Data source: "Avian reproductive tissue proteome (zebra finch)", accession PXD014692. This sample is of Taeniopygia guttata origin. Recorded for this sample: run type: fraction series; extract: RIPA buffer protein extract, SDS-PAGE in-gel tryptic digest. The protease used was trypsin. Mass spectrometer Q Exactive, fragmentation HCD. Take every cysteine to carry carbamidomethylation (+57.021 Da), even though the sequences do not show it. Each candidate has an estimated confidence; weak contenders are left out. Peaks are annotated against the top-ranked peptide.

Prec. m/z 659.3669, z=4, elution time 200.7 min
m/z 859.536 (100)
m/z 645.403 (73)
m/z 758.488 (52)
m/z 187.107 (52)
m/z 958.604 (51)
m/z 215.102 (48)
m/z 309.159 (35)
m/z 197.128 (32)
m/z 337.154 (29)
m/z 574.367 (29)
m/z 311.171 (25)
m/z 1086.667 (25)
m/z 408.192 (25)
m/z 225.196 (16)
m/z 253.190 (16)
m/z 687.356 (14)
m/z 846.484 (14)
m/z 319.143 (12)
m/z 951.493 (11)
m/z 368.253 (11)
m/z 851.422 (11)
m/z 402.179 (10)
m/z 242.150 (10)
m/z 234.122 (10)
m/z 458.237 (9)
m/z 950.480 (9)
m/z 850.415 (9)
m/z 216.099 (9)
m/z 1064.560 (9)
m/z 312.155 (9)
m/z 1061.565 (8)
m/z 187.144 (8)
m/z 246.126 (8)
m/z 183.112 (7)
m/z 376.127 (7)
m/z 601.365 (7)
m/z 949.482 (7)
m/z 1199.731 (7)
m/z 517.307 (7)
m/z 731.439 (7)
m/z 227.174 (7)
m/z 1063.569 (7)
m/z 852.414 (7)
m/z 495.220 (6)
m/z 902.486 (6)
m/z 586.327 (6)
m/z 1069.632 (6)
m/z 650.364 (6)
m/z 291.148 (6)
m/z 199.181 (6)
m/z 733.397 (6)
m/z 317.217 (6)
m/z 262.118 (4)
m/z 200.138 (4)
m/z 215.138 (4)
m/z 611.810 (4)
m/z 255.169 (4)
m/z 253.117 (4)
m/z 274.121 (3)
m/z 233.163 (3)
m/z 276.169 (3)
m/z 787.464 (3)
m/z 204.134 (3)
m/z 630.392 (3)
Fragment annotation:
a2+	187.11
internal TL-CO	187.14
internal PV	197.13
y2+	204.13
b2+	215.10
internal TL	215.14
internal SQ	216.10
internal NF-CO	234.12
internal LQ	242.15
internal CL-CO	246.13
internal NF	262.12
internal CL	274.12
internal FK	276.17
internal PVN	311.17
b3+	312.16
y3+	317.22
internal SQC	376.13
internal QCL	402.18
internal PVNF	458.24
y5+	574.37
y6+	645.40
internal PVNFKF	733.40
y7+	758.49
y8+	859.54
y9+	958.60
y10-NH3+	1069.63
y10+	1086.67
Best hit: VDPVNFKFLSQCLQVTLATRLGK (99%)
Modified residues: only the fixed ones
Molecular formula: C119H196N32O33S
Calculated mass: 2633.4363 Da
Precursor error: +0.8 ppm
Bonds covered: 10 of 22
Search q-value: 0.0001
Precursor neutral mass: 2633.438 Da
Order taken from the database: V1-D2, V4-L13, T19-R20, G22-K23